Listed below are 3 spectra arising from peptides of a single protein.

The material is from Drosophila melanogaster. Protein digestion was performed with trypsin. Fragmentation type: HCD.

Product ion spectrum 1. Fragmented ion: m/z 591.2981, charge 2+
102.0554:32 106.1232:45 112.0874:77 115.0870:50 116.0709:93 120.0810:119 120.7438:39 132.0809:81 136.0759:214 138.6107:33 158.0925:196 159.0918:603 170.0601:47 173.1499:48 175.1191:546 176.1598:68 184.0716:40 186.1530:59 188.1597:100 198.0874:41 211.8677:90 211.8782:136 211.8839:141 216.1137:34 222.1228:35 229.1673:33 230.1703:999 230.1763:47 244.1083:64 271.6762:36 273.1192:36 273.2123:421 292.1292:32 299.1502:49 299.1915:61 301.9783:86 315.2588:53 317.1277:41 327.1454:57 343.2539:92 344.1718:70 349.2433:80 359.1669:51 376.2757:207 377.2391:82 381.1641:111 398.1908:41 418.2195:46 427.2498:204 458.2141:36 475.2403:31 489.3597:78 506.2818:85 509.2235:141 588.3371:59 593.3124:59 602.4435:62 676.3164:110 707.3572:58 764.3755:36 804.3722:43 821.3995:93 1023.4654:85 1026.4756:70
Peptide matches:
#1 [TMT6plex]-FESNGGWR (prob. 0.99)
Peak labels:
mz,ion
102.06,Imm-E
112.09,Imm-R-NH3
120.08,Imm-F
158.09,y1-NH3
159.09,Imm-W
175.12,y1
230.17,whole tag
344.17,y2-NH3
349.24,a1
377.24,b1
418.22,y3
458.21,y4-NH3
475.24,y4
506.28,b2
593.31,b3
676.32,y6
707.36,b4
764.38,b5
804.37,b6-NH3
821.40,b6

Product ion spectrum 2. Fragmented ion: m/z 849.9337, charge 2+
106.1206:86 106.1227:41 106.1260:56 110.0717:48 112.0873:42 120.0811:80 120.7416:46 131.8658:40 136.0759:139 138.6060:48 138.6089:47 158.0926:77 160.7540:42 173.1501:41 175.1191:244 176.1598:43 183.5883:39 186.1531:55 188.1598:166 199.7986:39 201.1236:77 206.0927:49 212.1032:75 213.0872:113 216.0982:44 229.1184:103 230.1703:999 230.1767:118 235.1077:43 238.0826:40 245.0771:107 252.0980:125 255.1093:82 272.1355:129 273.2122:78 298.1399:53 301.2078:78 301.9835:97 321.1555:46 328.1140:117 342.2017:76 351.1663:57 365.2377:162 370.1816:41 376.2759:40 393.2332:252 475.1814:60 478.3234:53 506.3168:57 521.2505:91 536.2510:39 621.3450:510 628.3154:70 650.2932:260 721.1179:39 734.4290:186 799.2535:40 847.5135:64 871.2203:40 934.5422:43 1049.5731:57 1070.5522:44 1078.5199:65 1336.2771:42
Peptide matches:
#1 [TMT6plex]-YIDLLSDEMTNR (prob. 0.99)
Peak labels:
mz,ion
112.09,Imm-R-NH3
136.08,Imm-Y
158.09,y1-NH3
175.12,y1
230.17,whole tag
272.14,y2-NH3
342.20,IDL internal
365.24,a1
393.23,b1
478.32,a2
506.32,b2
521.25,y4
621.35,b3
650.29,y5
734.43,b4
847.51,b5
934.54,b6
1049.57,b7
1078.52,y9

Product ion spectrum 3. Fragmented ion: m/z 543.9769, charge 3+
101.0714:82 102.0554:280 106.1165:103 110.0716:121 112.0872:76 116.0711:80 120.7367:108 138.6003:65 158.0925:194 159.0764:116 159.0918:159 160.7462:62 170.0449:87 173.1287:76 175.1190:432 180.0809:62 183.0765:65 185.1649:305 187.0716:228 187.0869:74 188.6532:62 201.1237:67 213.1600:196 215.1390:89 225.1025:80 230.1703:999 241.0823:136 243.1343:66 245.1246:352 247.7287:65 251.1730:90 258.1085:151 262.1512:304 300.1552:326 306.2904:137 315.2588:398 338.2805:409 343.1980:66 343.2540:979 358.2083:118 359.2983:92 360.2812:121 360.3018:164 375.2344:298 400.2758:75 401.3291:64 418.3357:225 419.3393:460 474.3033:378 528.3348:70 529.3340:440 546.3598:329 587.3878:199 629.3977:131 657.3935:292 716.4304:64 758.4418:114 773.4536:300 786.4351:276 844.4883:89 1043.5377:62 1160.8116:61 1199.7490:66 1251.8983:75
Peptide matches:
#1 [TMT6plex]-IWQEAGEIVLSR (prob. 0.99)
Peak labels:
mz,ion
101.07,Imm-Q
102.06,Imm-E
112.09,Imm-R-NH3
158.09,y1-NH3
159.08,GE-CO internal
159.09,Imm-W
173.13,LS-CO internal
175.12,y1
185.16,IV-CO internal
187.07,GE internal
201.12,LS internal
213.16,IV internal
215.14,EI-CO internal
230.17,whole tag
243.13,EI internal
245.12,y2-NH3
258.11,QE internal
262.15,y2
300.16,GEI internal
315.26,a1
343.25,b1
358.21,y3-NH3
375.23,y3
474.30,y4
529.33,b2
587.39,y5
629.40,a3
657.39,b3
716.43,y6
758.44,a4
773.45,y7
786.44,b4
844.49,y8
1043.54,b7

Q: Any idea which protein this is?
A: Chromosome transmission fidelity protein 18 homolog (cutlet, Q8IQ05).

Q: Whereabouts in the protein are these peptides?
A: IWQEAGEIVLSR (287-298), YIDLLSDEMTNR (331-342), FESNGGWR (393-400).

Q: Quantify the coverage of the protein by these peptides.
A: Coverage: 32 of 993 residues, 3%.